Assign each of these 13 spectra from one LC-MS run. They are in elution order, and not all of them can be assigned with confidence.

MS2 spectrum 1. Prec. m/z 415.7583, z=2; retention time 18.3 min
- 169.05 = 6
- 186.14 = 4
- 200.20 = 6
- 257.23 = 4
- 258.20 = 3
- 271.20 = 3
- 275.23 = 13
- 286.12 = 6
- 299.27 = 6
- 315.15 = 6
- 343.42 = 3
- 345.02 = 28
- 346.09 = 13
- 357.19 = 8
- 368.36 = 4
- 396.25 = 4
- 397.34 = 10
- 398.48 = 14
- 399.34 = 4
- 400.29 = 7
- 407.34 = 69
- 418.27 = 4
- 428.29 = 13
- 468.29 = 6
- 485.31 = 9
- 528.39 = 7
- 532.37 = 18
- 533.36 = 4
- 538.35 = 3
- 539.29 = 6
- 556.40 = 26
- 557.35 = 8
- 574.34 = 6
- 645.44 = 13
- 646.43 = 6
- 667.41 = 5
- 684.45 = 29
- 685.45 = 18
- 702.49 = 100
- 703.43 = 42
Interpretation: KGIDAAKK - fairly confident
Theoretical neutral mass: 829.5022 Da
Error: -0.1 ppm
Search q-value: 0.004
Stretches of unproven order: D4-A5
Annotated peaks:
y7 702.49
y7 isotope 703.43
b7 684.45
b6 556.40
y5 532.37
y6 645.44
y2 275.23
b4-NH3 397.34
b5 485.31
b6 isotope 557.35
y4-NH3 400.29
a6 528.39
b6-NH3 539.29
b3 299.27
b5-NH3 468.29
b2-NH3 169.05
y6 isotope 646.43
b7-NH3 667.41
y2-H2O 257.23
y5 isotope 533.36
b2 186.14
b4-H2O 396.25
b6-H2O 538.35
a3 271.20

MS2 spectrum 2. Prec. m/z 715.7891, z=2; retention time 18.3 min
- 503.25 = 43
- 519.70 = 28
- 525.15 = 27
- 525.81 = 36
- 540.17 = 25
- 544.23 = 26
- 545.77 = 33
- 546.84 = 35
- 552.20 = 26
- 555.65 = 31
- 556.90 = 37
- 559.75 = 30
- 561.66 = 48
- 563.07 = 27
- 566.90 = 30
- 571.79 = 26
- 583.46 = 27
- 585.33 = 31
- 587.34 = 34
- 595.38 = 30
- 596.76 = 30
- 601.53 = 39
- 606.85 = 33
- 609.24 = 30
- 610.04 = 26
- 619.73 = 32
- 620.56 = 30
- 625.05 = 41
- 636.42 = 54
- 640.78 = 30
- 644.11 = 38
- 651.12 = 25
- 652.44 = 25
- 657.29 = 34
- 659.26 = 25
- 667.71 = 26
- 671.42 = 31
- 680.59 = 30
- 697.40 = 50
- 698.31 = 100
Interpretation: no reliable match

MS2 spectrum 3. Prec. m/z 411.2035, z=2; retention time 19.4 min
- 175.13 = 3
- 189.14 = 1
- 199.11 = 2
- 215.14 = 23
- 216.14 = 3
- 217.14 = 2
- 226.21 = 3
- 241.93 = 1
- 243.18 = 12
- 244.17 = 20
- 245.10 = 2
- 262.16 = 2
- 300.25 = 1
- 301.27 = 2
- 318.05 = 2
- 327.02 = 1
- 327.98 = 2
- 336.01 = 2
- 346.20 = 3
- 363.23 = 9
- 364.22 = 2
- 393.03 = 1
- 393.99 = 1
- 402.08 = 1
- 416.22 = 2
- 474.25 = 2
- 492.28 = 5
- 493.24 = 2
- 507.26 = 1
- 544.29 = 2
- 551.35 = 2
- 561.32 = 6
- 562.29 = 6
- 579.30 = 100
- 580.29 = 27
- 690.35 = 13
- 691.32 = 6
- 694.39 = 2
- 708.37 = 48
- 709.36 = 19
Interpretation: IESETSR - confident
Theoretical neutral mass: 820.3927 Da
Error: -0.3 ppm
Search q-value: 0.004
Stretches of unproven order: none
Annotated peaks:
y5 579.30
y6 708.37
y5 isotope 580.29
a2 215.14
y2-H2O 244.17
y6 isotope 709.36
y6-H2O 690.35
b2 243.18
y3 363.23
y5-H2O 561.32
y4 492.28
y1 175.13
y3-NH3 346.20
y2 262.16
y3 isotope 364.22
y4 isotope 493.24

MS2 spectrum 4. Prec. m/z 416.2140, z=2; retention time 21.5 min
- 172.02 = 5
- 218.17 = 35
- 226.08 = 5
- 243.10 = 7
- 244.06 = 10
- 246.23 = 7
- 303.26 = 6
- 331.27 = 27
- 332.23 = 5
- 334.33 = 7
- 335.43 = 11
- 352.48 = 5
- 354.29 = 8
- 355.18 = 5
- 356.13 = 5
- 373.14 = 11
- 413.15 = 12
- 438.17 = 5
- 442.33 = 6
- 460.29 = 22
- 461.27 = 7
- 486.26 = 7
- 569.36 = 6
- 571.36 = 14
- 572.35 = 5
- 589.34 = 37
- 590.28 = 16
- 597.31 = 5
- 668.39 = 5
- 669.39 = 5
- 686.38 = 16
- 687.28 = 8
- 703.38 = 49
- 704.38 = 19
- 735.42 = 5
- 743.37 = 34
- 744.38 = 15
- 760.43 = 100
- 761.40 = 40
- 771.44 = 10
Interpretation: AGNEELAK - confident
Theoretical neutral mass: 830.4134 Da
Error: +0.1 ppm
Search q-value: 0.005
Stretches of unproven order: A7-K8
Annotated peaks:
y7 760.43
y6 703.38
y7 isotope 761.40
y5 589.34
y2 218.17
y7-NH3 743.37
y3 331.27
y4 460.29
y6 isotope 704.38
y5 isotope 590.28
y6-NH3 686.38
y7-NH3 isotope 744.38
y5-H2O 571.36
b4-H2O 354.29
y6-NH3 isotope 687.28
b3 243.10
y4 isotope 461.27
y4-H2O 442.33
b3-NH3 226.08
b7-NH3 668.39
b6-NH3 597.31

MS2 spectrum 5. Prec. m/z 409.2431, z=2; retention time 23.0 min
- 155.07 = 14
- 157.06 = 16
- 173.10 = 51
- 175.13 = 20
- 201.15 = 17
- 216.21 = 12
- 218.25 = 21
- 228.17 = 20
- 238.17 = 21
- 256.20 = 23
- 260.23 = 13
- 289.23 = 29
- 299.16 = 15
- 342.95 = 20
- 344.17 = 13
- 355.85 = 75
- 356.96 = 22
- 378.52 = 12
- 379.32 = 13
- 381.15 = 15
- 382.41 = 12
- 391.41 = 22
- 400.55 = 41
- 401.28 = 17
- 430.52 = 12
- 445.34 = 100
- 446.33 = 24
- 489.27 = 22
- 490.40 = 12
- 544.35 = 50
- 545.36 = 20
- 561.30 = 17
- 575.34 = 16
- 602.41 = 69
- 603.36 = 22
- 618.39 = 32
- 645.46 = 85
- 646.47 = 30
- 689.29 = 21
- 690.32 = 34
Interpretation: ATTVGVAAK - fairly confident
Theoretical neutral mass: 816.4705 Da
Error: +1.4 ppm
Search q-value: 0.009
Stretches of unproven order: A1-T2, G5-V6, A8-K9
Annotated peaks:
y5 445.34
y7 645.46
b2 173.10
y6 544.35
precursor-H2O 2+ 400.55
y7 isotope 646.47
y3 289.23
y5 isotope 446.33
b3-H2O 256.20
y2 218.25
y6 isotope 545.36
y2-NH3 201.15
b2-H2O 155.07

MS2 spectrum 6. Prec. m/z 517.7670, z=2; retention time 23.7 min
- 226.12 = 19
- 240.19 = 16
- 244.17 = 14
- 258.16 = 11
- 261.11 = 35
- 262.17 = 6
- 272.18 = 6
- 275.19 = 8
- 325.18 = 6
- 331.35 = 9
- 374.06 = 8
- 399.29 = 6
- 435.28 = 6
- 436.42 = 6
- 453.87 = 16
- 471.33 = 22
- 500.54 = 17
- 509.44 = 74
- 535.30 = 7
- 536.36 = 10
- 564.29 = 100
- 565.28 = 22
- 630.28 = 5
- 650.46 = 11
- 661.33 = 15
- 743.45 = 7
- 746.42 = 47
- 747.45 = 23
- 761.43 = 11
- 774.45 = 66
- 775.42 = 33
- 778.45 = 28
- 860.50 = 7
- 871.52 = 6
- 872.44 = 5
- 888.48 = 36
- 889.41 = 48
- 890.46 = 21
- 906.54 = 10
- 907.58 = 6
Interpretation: RDYEPLNK - fairly confident
Theoretical neutral mass: 1033.5193 Da
Error: +0.2 ppm
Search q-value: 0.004
Stretches of unproven order: R1-D2
Annotated peaks:
b4 564.29
b6 774.45
y6-NH3 or a6 746.42
b7 888.48
y2 261.11
b6 isotope 775.42
b4 isotope 565.28
y4 471.33
b5 661.33
a2 or y2-NH3 244.17
b5 2+ 331.35
b3 435.28
b2 272.18
b7-NH3 871.52

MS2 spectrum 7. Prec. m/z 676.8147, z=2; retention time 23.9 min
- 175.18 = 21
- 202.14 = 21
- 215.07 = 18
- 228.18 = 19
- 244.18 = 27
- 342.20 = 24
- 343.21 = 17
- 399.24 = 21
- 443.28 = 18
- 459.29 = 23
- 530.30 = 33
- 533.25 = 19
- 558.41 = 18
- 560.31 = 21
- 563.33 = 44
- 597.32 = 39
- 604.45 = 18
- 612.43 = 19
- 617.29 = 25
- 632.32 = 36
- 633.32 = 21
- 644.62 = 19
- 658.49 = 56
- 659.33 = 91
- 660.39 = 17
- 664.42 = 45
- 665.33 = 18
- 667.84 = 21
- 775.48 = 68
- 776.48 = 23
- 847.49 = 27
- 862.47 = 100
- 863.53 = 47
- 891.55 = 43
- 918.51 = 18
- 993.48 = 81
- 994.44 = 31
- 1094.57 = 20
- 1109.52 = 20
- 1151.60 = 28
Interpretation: SNGTMSGTSGQGLR - confident
Theoretical neutral mass: 1351.6150 Da
Error: -0.1 ppm
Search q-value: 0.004
Stretches of unproven order: S1-N2, G7-S9, G10-L13
Annotated peaks:
y9 862.47
y10 993.48
y8 775.48
y9 isotope 863.53
y5 530.30
y10 isotope 994.44
y12 1151.60
y6 or b7-H2O 617.29
b4-H2O 342.20
y8 isotope 776.48
b2 202.14
b6-H2O 560.31
y1 175.18
precursor-H2O 2+ 667.84
y11 1094.57

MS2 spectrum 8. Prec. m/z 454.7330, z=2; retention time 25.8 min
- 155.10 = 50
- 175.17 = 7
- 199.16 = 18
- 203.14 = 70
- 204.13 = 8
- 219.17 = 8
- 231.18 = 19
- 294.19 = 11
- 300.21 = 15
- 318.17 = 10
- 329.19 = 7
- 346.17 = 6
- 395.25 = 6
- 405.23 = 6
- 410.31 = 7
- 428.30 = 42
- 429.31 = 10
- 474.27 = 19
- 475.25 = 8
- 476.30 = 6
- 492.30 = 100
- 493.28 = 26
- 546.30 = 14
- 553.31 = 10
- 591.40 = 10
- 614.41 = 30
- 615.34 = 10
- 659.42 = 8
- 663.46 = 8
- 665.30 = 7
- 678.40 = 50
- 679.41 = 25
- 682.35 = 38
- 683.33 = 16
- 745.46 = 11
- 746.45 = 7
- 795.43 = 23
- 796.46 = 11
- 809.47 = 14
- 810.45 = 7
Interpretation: VMSVPTM[+15.9949]K - fairly confident
Theoretical neutral mass: 907.4507 Da
Error: +0.8 ppm
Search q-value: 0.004
Stretches of unproven order: M7-K8
Annotated peaks:
y4 492.30
a2 203.14
y6 678.40
y4 isotope 493.28
y6 isotope 679.41
y4-H2O 474.27
b2 231.18
b3-H2O 300.21
y7 809.47
y2 294.19
b3 318.17
y5 591.40
y7 isotope 810.45
y3 395.25
y7 2+ 405.23

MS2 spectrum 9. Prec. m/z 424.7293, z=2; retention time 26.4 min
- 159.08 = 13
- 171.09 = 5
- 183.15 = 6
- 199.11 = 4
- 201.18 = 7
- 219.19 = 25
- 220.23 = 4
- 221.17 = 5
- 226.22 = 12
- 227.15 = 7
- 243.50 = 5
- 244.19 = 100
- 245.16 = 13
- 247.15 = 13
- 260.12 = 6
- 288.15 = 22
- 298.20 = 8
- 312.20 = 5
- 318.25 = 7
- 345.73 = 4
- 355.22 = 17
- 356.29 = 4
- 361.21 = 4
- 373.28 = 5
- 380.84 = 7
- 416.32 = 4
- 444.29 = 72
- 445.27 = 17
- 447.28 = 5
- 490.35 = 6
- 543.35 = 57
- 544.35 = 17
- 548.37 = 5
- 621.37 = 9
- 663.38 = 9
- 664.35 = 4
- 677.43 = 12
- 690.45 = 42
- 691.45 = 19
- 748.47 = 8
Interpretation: GTFVAEPK - fairly confident
Theoretical neutral mass: 847.4440 Da
Error: +0.1 ppm
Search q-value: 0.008
Stretches of unproven order: G1-T2, P7-K8
Annotated peaks:
y2 244.19
y4 444.29
y5 543.35
y6 690.45
b3-H2O 288.15
y6 isotope 691.45
y5 isotope 544.35
y3-H2O 355.22
y4 isotope 445.27
b2 159.08
y2-H2O 226.22
y3 373.28
y6 2+ 345.73

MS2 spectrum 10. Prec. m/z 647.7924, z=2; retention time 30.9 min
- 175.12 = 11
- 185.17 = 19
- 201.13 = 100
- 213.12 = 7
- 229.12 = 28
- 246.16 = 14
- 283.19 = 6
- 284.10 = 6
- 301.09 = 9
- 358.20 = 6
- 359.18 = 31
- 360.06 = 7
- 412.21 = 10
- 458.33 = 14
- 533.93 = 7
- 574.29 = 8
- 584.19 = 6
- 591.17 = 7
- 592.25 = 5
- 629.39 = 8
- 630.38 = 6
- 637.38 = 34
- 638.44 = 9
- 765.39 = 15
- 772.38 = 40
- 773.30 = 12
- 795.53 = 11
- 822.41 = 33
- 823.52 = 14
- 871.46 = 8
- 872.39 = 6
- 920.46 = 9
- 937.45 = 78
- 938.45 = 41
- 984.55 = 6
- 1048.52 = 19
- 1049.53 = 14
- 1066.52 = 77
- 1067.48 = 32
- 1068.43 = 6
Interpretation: unassigned

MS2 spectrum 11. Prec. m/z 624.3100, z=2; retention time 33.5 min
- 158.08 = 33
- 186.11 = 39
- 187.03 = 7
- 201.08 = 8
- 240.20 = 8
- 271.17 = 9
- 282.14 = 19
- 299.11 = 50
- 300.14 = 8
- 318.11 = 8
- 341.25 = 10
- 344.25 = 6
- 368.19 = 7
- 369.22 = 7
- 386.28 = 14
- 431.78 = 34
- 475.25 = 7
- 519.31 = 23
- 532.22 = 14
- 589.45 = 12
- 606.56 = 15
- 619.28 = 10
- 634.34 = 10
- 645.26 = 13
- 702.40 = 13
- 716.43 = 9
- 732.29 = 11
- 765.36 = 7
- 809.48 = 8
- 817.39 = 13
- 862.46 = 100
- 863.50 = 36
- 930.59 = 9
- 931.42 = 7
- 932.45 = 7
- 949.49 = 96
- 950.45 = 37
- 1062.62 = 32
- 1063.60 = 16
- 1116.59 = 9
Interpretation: NALSPMDGMIAK - confident
Theoretical neutral mass: 1246.6050 Da
Error: +0.4 ppm
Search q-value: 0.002
Stretches of unproven order: N1-A2, G8-K12
Annotated peaks:
y8 862.46
y9 949.49
b3 299.11
b2 186.11
y9 isotope 950.45
y8 isotope 863.50
y8 2+ 431.78
a2 158.08
y10 1062.62
y5 519.31
b3-NH3 282.14
y10 isotope 1063.60
b4 386.28
y6 634.34
a3 271.17
y11-NH3 1116.59
y2-NH3 201.08
y7 765.36
b4-NH3 369.22
y9 2+ 475.25
b4-H2O 368.19

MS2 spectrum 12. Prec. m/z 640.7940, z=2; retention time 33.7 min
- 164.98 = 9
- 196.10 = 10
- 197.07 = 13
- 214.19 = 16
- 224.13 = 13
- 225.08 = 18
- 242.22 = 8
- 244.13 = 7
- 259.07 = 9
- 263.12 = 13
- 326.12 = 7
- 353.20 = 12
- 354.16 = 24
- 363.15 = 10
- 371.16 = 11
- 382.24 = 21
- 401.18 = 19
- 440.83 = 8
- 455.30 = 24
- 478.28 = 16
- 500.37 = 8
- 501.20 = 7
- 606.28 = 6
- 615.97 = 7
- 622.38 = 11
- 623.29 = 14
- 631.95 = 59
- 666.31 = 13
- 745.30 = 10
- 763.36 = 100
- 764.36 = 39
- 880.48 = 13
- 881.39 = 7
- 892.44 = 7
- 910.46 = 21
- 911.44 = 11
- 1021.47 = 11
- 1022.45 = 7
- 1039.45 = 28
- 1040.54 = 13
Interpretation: QLEFPGMDSEK - fairly confident
Theoretical neutral mass: 1279.5755 Da
Error: -1.6 ppm
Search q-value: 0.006
Stretches of unproven order: Q1-L2, G6-M7, S9-K11
Annotated peaks:
y7 763.36
precursor-H2O 2+ 631.95
y7 isotope 764.36
y9 1039.45
b3-NH3 354.16
y7 2+ 382.24
y8 910.46
b2-NH3 225.08
a2 214.19
y4 478.28
b2-H2O 224.13
y9 isotope 1040.54
y6 666.31
b3-H2O 353.20
y8 isotope 911.44
b3 371.16
y9-H2O 1021.47
y7-H2O 745.30
y3 363.15
y2-NH3 259.07
b4-H2O 500.37
b2 242.22
y8-H2O 892.44

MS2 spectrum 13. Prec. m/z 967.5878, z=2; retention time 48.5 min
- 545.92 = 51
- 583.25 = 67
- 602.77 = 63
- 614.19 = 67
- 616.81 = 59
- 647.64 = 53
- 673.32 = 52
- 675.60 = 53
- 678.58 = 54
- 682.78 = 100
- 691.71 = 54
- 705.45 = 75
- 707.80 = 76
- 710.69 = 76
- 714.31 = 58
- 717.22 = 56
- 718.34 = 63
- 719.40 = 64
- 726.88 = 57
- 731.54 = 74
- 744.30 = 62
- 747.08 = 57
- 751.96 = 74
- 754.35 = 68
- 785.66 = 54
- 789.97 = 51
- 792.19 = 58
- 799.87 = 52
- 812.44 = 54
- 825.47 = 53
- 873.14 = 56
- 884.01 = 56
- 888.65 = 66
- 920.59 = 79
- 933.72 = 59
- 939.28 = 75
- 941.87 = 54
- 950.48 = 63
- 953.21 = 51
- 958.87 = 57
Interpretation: no peptide assigned

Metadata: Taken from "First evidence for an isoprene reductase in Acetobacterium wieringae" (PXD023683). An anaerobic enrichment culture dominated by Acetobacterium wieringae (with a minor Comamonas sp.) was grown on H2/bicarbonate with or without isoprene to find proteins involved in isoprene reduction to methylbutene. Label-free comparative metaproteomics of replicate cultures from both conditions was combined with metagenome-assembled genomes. Recorded for this sample: organism: enrichment culture (Acetobacterium wieringae and Comamonas sp.); material: cells; medium: H2/bicarbonate minimal medium; treatment: isoprene; time: 10 days. Proteins were cut into peptides with trypsin. Acquisition details: instrument Orbitrap Fusion Lumos, fragmentation HCD. Fragment masses are of low resolution, good to about 0.5 m/z.